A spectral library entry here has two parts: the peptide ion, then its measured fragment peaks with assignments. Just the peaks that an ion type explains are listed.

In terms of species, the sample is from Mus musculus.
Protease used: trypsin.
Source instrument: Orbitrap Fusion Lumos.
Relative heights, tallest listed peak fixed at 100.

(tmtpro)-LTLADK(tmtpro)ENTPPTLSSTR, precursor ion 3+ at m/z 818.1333
{158.092, 9} y1-NH3
{175.118, 40} y1
{305.214, 63} cleaved tag
{363.198, 6} y3
{390.303, 29} a1
{418.298, 51} b1
{450.230, 14} y4
{519.345, 20} b2
{632.429, 7} b3
{703.466, 11} b4
{747.437, 7} b8²⁺
{761.414, 18} y7
{797.967, 7} b9²⁺
{840.456, 7} y8-H2O
{841.441, 26} y8-NH3
{858.467, 100} y8
{959.513, 21} y9
{1056.531, 8} y10-NH3
{1073.556, 25} y10
{1202.600, 13} y11
{1634.897, 41} y12
Confidence: confident